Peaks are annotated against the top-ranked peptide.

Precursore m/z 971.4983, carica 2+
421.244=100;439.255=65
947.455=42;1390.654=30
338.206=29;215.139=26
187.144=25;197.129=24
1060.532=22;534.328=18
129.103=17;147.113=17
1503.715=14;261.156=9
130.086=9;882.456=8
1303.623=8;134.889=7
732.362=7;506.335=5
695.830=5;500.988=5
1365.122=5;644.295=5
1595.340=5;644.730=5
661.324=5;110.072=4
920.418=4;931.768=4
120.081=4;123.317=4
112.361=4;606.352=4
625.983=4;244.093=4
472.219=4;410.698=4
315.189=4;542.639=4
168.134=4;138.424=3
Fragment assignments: 147.113 = y1 +K, 261.156 = y2 +N, 661.324 = y5 +RDE, 732.362 = y6 +A, 947.455 = y8 +SQ, 1060.532 = y9 +L, 1303.623 = y11 +NE, 1390.654 = y12 +S, 695.830 = y12^2+, 338.206 = b3 +[-17.0265]-QLL, 439.255 = b4 +T, 882.456 = b8, 129.103 = y1-H2O, 130.086 = y1-NH3, 644.295 = y5-NH3, 421.244 = b4-H2O, 534.328 = b5-H2O, 197.129 = a2, 187.144 = int(LT-CO), 215.139 = int(LT), 244.093 = int(NE)
Peptide: [-17.0265]-QLLTLSNELSQARDENK [very strong]
Modified residues: cyclisation to pyroglutamate on the N-terminus | Elemental formula: C81H136N24O31 | Calculated mass: 1940.9803 Da | Precursor error: +0.9 ppm | Backbone bonds with an ion: 10 of 16 | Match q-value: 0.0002 | From protein: Ezrin (Ezr, P26040) | Position in protein: 530-546 | Species: Mus musculus

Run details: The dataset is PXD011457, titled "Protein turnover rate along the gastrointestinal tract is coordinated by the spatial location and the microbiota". The material is from Mus musculus. Recorded for this sample: treatment: germ-free. Proteins were digested with trypsin. Spectra were acquired by HCD fragmentation.